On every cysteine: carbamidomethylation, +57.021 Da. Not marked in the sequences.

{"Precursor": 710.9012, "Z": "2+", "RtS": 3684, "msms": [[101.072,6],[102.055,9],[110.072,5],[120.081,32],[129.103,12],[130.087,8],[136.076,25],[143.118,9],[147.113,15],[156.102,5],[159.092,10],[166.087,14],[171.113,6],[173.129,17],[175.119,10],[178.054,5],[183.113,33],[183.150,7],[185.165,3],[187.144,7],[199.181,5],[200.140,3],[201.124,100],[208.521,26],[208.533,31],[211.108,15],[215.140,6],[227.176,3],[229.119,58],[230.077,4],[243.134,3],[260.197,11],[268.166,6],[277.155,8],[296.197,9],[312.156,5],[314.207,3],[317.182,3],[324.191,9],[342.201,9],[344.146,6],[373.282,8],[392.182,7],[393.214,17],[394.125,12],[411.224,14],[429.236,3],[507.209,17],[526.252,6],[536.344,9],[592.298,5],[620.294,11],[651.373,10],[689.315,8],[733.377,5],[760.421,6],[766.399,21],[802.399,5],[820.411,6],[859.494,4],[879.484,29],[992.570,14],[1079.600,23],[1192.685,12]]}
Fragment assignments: 147.113 (y1), 260.197 (y2), 373.282 (y3), 536.344 (y4), 651.373 (y5), 766.399 (y6), 879.484 (y7), 992.570 (y8), 1079.600 (y9), 1192.685 (y10), 229.119 (b2), 342.201 (b3), 429.236 (b4), 129.103 (y1-H2O), 130.087 (y1-NH3), 211.108 (b2-H2O), 324.191 (b3-H2O), 411.224 (b4-H2O), 102.055 (a1), 201.124 (a2), 314.207 (a3), 199.181 (internal LL-CO), 227.176 (internal LL), 277.155 (internal YL), 344.146 (internal LDD), 392.182 (internal DYL), 394.125 (internal DDY), 507.209 (internal LDDY), 136.076 (immonium Y)
Rank 1: EVLSLLDDYLIK
Certainty: very high, 99%
Mods: none
Chemical formula: C66H109N13O21
Calculated monoisotopic mass: 1419.7861 Da
Precursor error: +1.2 ppm
Bonds covered: 10 of 11
Precursor neutral mass: 1419.788 Da

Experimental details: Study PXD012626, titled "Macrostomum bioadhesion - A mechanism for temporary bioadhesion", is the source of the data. Sample from Macrostomum lignano. The sample: strain: DV1; material: tail tissue; extract: deglycosylated. Peptides were generated by digestion with trypsin. Spectra were recorded on Q Exactive using HCD fragmentation.